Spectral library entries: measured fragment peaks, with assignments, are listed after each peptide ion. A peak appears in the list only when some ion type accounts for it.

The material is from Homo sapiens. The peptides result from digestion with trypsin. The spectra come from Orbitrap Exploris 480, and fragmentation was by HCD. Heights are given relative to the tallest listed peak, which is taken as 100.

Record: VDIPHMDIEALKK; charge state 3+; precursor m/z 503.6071
110.071[22] "immonium H"
129.102[100] "y1-18"
130.086[13] "y1-17"
147.112[29] "y1"
187.107[19] "a2"
215.102[29] "b2"
257.196[6] "y2-18"
275.207[23] "y2"
328.188[3] "b3"
358.160[7] "int(DIE)"
366.158[5] "int(PHM)"
388.290[6] "y3"
429.199[4] "int(DIEA)"
459.329[14] "y4"
463.229[6] "int(DIPH)"
481.182[11] "int(PHMD)"
542.792[54] "y9(2+)"
582.309[5] "y10-18(2+)"
582.816[7] "y10-18(2+) isotope"
588.368[6] "y5"
591.319[85] "y10(2+)"
594.268[9] "int(PHMDI)"
647.862[6] "y11(2+)"
701.449[9] "y6"
705.373[10] "y12(2+)"
816.478[22] "y7"
947.519[42] "y8"
1084.574[12] "y9"
1181.632[10] "y10"
Confidence in the match: 99%

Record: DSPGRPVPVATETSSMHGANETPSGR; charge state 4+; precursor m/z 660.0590
110.071[39] "immonium H"
145.096[7] "int(AT-28)"
155.081[5] "int(PG)"
169.133[34] "int(PV-28)"
173.092[7] "int(AT)"
175.070[64] "a2"
175.117[16] "y1"
185.091[9] "int(SP)"
197.127[28] "int(PV)"
203.065[31] "b2"
203.102[16] "int(TE-28)"
208.616[10] "y4(2+)"
213.086[12] "int(TE-18)"
231.096[16] "int(TE)"
268.165[8] "int(PVA)"
305.649[5] "b6(2+)"
319.169[7] "y3"
346.184[5] "b7-18(2+)"
355.184[11] "b7(2+)"
394.706[7] "b8-18(2+)"
399.196[9] "y4-17"
403.709[51] "b8(2+)"
416.223[74] "y4"
453.245[12] "b9(2+)"
488.762[11] "b10(2+)"
507.301[29] "int(PGRPV)"
513.239[63] "b5"
517.271[29] "y5"
530.281[8] "b11-18(2+)"
578.761[7] "y11(2+)"
610.288[8] "b6"
622.271[12] "y12(2+)"
646.310[10] "y6"
665.789[23] "y13(2+)"
681.363[20] "a7"
691.356[9] "b7-18"
707.305[10] "y14-18(2+)"
709.359[72] "b7"
716.313[71] "y14(2+)"
760.353[25] "y7"
771.829[14] "y15-18(2+)"
780.840[34] "y15(2+)"
812.395[39] "y24(3+)"
822.356[8] "y16-18(2+)"
831.366[58] "y16(2+)"
857.871[21] "y17-18(2+)"
866.877[39] "y17(2+)"
877.486[16] "a9"
888.411[100] "y9"
905.477[26] "b9"
916.398[10] "y18(2+)"
948.527[10] "a10"
964.943[8] "y19(2+)"
976.521[23] "b10"
1025.469[49] "y10"
1059.553[6] "b11-18"
1156.501[9] "y11"
1243.552[9] "y12"
1330.580[7] "y13"
1431.627[5] "y14"
Confidence in the match: 99%